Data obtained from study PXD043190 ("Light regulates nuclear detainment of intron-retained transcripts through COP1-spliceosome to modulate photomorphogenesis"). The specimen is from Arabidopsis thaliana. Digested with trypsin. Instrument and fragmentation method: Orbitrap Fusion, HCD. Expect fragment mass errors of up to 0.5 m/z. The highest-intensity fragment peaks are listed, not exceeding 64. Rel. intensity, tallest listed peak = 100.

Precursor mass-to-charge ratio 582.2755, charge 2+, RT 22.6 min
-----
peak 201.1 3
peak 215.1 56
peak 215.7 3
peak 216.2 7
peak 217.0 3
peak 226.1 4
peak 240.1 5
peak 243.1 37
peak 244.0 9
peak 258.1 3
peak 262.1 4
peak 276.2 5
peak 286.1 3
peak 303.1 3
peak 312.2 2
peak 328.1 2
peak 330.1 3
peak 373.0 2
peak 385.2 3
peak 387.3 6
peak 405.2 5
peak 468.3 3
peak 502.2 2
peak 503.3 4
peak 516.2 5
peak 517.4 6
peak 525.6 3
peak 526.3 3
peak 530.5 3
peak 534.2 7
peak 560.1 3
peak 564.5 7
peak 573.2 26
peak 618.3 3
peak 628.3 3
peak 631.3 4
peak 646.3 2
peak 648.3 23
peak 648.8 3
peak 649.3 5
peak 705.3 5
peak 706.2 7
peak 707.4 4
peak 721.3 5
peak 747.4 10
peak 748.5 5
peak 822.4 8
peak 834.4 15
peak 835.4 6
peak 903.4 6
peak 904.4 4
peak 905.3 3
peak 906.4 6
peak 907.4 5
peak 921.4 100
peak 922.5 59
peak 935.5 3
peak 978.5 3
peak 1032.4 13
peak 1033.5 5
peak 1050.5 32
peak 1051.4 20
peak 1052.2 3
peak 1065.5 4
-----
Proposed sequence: IESSVNEEEK (0.99)
Elemental formula: C47H78N12O22; Theoretical neutral mass: 1162.5354 Da; Bond coverage: 8 of 9
What each peak is:
  215.1 a2
  243.1 b2
  276.2 y2
  312.2 b3-18
  330.1 b3
  405.2 y3
  534.2 y4
  573.2 precursor-18^2+
  631.3 y5-17
  648.3 y5
  747.4 y6
  748.5 y6 13C
  834.4 y7
  835.4 y7 13C
  903.4 y8-18
  921.4 y8
  922.5 y8 13C
  1032.4 y9-18
  1050.5 y9
  1051.4 y9 13C